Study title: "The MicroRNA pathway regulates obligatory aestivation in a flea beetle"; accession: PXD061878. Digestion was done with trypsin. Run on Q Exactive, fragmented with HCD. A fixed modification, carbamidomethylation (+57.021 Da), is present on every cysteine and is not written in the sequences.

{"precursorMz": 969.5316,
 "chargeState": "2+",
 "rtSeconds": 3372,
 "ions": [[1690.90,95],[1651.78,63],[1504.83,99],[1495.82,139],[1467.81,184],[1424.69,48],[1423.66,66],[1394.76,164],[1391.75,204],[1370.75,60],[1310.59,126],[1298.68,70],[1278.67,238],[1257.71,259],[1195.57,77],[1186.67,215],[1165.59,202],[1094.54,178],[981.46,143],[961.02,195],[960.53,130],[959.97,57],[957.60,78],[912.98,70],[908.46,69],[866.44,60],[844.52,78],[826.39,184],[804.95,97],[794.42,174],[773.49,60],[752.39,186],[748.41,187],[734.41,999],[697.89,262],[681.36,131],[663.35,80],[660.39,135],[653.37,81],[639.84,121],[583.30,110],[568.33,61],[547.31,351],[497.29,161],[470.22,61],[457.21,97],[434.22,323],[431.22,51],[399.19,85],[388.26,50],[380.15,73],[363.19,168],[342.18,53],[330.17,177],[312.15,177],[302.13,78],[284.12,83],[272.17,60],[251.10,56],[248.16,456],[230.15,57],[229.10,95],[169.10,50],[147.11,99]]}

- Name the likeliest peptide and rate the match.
  ISEITHANDIALIIADTK (0.99)

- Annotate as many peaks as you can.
  147.11: y1 | 230.15: y2-H2O | 248.16: y2 | 312.15: b3-H2O | 330.17: b3 | 363.19: y3 | 431.22: SEIT internal | 434.22: y4 | 547.31: y5 | 583.30: b11++ | 639.84: b12++ | 660.39: y6 | 663.35: b6-H2O | 681.36: b6 | 697.89: y13++ | 748.41: y14++ | 752.39: b7 | 804.95: y15++ | 844.52: y8 | 866.44: b8 | 912.98: y17++ | 957.60: y9 | 960.53: parent-H2O++ | 961.02: parent-NH3++ | 981.46: b9 | 1165.59: b11 | 1186.67: y11 | 1257.71: y12 | 1278.67: b12 | 1391.75: b13 | 1394.76: y13 | 1495.82: y14 | 1504.83: b14 | 1690.90: b16

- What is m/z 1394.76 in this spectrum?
  Assignment for m/z 1394.76: y13, i.e. the last 13 residues (HANDIALIIADTK), charge 1+.